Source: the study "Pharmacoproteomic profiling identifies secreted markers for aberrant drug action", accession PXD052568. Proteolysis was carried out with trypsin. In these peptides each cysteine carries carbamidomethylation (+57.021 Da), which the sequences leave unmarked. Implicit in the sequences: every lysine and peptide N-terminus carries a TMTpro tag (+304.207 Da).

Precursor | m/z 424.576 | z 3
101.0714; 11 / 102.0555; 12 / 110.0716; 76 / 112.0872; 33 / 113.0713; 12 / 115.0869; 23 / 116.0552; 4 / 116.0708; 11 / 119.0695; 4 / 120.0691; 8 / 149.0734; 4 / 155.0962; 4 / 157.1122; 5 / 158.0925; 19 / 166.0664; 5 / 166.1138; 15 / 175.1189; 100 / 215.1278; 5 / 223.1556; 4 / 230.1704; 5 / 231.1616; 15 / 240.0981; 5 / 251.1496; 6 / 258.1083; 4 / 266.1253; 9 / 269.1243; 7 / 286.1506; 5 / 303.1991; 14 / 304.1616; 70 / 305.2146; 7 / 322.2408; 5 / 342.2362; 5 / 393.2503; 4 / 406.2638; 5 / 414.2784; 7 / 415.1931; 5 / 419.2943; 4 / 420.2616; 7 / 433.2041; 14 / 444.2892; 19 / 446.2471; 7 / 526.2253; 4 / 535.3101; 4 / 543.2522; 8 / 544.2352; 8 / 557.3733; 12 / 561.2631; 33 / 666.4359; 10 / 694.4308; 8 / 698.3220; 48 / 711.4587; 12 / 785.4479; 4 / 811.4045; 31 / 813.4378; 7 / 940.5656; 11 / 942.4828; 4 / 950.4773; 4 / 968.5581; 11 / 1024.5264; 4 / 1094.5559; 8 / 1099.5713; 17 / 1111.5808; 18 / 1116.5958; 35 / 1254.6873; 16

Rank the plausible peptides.
* RLHQEER	0.99

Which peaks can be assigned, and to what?
* 175.12 = y1
* 110.07 = imm(H)
* 304.16 = y2
* 698.32 = y5
* 112.09 = imm(R-NH3)
* 561.26 = y4
* 811.40 = y6
* 158.09 = y1-NH3
* 231.16 = b1^2+
* 433.20 = y3
* 557.37 = b2-NH3
* 711.46 = b3
* 102.06 = imm(E)
* 968.56 = b5
* 940.57 = a5
* 101.07 = imm(Q)
* 266.13 = int. HQ
* 694.43 = b3-NH3
* 543.25 = y4-H2O
* 544.24 = y4-NH3
* 305.21 = tag ion
* 420.26 = b4^2+
* 251.15 = int. LH
* 286.15 = y2-H2O
* 415.19 = y3-H2O
* 240.10 = int. QE-H2O
* 258.11 = int. QE
* 223.16 = int. LH-CO

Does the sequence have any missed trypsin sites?
1 (after R1).